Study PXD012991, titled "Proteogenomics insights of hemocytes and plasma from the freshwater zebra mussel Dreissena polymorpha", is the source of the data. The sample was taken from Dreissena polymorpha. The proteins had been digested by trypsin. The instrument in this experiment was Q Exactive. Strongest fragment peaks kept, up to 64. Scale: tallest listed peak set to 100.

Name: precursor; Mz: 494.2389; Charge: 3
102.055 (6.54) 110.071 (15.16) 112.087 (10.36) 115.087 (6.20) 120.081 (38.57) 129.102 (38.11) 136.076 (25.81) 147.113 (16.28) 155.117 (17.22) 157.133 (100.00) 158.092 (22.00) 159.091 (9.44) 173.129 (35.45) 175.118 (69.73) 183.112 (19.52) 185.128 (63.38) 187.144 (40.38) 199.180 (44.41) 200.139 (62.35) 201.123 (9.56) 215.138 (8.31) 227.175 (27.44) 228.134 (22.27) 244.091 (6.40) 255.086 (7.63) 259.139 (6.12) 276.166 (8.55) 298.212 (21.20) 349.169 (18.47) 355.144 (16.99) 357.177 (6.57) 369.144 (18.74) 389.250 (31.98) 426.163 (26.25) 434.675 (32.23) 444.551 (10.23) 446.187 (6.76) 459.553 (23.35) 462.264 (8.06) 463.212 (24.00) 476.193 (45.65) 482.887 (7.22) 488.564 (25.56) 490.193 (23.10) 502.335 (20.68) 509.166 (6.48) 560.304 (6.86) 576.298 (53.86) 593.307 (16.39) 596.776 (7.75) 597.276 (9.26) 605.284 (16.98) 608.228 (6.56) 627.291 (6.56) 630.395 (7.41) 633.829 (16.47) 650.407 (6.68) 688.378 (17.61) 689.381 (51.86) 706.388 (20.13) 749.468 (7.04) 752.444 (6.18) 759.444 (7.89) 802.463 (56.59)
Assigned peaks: 102.06 immonium E | 112.09 immonium R-NH3 | 158.09 y1-NH3 | 175.12 y1 | 200.14 a2 | 228.13 b2 | 259.14 y2-NH3 | 276.17 y2 | 389.25 y3 | 488.56 precursor-NH3(3+) | 502.34 y4 | 509.17 b4 | 608.23 b5 | 627.29 y10(2+) | 630.40 y5
Hits: {"NINEVENQILTR with a calcium ion in place of two protons (+37.947 Da); the site is not settled": 0.90}
From protein: F-actin cross-linking protein (DPMN_090261, A0A9D4KXE1)